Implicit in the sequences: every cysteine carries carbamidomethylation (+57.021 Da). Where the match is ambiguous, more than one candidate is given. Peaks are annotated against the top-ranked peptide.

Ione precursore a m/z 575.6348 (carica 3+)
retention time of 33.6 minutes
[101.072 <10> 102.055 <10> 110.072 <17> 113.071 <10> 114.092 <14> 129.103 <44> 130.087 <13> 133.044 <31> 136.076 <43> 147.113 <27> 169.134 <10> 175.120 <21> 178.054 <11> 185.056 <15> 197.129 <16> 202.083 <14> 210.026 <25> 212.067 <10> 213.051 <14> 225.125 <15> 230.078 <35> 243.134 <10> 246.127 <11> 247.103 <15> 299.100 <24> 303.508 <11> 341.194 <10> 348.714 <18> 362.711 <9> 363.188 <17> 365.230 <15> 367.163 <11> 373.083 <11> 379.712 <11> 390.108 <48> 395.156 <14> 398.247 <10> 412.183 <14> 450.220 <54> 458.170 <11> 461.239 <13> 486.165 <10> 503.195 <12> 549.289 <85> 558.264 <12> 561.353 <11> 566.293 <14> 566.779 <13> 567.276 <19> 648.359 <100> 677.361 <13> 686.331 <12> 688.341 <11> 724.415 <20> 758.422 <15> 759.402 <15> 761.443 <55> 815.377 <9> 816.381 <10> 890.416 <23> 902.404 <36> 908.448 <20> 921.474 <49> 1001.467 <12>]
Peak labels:
y(1) +K 147.11
y(3) +GH 341.19
y(6) +DMV 686.33
y(7) +E 815.38
y(8) +S 902.40
y(9) +V 1001.47
b(3) +KHV 365.23
b(5) +PV 561.35
b(6) +Y 724.42
b(6)++ 362.71
y(1)-H2O 129.10
y(1)-NH3 130.09
Imm-E 102.06
Imm-H 110.07
Imm-Y 136.08
Shortlist:
  KHVPVYVSEDMVGHK: firm, 99%
PTMs: none
Molecular formula: C77H121N21O22S
Calculated monoisotopic mass: 1723.8716 Da
Intensity explained: 22%
Measured neutral mass: 1723.883 Da

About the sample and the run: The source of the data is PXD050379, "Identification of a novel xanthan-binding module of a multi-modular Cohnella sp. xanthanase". The analysed material came from Cohnella sp. Sample details: strain: 56 VKM B-36720; genome: JAZDQE000000000; material: culture supernatant (secretome); extract: in-gel tryptic digest. Protein cleavage by trypsin. Instrument: Q Exactive HF (fragmentation by HCD).